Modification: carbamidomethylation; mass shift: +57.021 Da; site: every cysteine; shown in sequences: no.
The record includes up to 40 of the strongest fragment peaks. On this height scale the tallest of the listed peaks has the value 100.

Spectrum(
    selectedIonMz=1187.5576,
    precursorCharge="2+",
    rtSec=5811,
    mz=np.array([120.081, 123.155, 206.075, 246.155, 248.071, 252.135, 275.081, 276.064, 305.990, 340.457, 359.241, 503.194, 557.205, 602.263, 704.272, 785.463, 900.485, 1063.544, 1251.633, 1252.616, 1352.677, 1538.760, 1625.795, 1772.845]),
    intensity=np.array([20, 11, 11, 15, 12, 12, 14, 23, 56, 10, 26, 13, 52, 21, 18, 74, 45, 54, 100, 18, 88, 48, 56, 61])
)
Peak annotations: 246.155 -> y2 | 359.241 -> y3 | 785.463 -> y7 | 900.485 -> y8 | 1063.544 -> y9 | 1251.633 -> y11 | 1352.677 -> y12 | 1538.760 -> y13 | 1625.795 -> y14 | 1772.845 -> y15 | 276.064 -> b2 | 503.194 -> b5 | 602.263 -> b6 | 248.071 -> a2 | 120.081 -> imm F
Proposed peptide: N(deam)CLGGVFSWTSTYDQANILAR
Confidence: fairly high, 95%
Other contenders: nothing close
Modified residues: deamidation on N1 | Error: -2.2 ppm | Matched intensity: 76% | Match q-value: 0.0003 | Protein: Peroxiredoxin (cotE, Q18BV5) | Protein positions: 669-689 | Precursor neutral mass: 2373.101 Da | Stretches of unproven order: N1-C2, L3-G5, S11-T12, Q15-I18, A20-R21

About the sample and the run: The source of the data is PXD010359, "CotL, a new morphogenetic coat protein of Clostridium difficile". The sample was taken from Clostridioides difficile 630. Sample details: strain: 630; material: spores; extract: total spore proteins, urea 8 M. The digest was prepared with trypsin. For these measurements the instrument was Q Exactive HF and fragmentation was done by HCD.